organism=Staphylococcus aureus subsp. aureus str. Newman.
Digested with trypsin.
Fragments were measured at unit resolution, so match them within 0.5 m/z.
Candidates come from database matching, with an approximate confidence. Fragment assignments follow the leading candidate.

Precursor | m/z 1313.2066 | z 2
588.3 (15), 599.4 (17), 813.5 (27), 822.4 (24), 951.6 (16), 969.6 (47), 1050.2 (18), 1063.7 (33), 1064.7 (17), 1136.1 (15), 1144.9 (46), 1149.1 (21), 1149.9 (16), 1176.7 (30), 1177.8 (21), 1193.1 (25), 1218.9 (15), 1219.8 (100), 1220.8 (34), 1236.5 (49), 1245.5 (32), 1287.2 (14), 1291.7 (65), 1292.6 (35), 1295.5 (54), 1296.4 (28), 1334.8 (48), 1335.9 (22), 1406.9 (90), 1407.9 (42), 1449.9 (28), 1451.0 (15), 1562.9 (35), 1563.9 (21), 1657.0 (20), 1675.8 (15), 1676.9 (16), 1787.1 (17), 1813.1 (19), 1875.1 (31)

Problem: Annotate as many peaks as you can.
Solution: b(5) (588.3), y(6) (599.4), y(8) (813.5), b(7) (822.4), y(10)-H2O (951.6), y(10) (969.6), b(9) (1063.7), b(9) iso1 (1064.7), y(21) 2+ (1144.9), b(21) 2+ (1149.1), b(10) (1176.7), b(10) iso1 (1177.8), y(12) (1219.8), y(12) iso1 (1220.8), b(23) 2+ (1236.5), b(11) (1291.7), b(11) iso1 (1292.6), y(13) (1334.8), y(13) iso1 (1335.9), b(12) (1406.9), b(12) iso1 (1407.9), y(14) (1449.9), y(14) iso1 (1451.0), y(15) (1562.9), y(15) iso1 (1563.9), b(14) (1657.0), y(17)-NH3 (1787.1), b(16) (1813.1), y(18) (1875.1)

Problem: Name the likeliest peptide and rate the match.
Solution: SNK(+8)HIYAQIIDDNK(+8)GVTLAQASSK(+8)
Posterior probability: 99%